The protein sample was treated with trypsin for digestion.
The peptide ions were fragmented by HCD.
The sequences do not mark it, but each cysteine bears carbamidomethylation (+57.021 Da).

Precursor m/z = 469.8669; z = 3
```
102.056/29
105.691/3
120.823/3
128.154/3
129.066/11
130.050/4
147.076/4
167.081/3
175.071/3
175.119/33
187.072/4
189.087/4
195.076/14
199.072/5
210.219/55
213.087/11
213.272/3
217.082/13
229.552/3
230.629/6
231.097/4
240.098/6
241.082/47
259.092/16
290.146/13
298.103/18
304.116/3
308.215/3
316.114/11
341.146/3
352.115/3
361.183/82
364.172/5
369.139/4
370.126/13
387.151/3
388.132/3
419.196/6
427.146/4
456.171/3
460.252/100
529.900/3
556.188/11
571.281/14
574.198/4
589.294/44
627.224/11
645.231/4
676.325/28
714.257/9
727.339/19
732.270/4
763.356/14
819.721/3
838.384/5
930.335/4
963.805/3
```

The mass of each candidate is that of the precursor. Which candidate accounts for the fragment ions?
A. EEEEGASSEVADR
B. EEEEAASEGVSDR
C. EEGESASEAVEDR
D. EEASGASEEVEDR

A
Per candidate, the matched b and y ions number 13 for A, 4 for B, 6 for C and 4 for D.

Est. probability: 0.99
Peak annotations:
- y4, 460.252
- y3, 361.183
- b2-H2O, 241.082
- y5, 589.294
- y1, 175.119
- a1, 102.056
- y6, 676.325
- int EEG-H2O, 298.103
- b2, 259.092
- y7, 763.356
- y5-H2O, 571.281
- b3-H2O, 370.126
- int SE, 217.082
- y2, 290.146
- int GA, 129.066
- b6-H2O, 627.224
- int EEG, 316.114
- b5-H2O, 556.188
- b7-H2O, 714.257
- y4++, 230.629
- int SE-H2O, 199.072
- b7, 732.270
- int EG, 187.072
- int SS-CO, 147.076
- a2, 231.097
- b5, 574.198
- int SE-CO, 189.087
- b6, 645.231
- b9-H2O, 930.335
- int EEGA, 387.151
- int SS, 175.071
- b3, 388.132
- int SSE, 304.116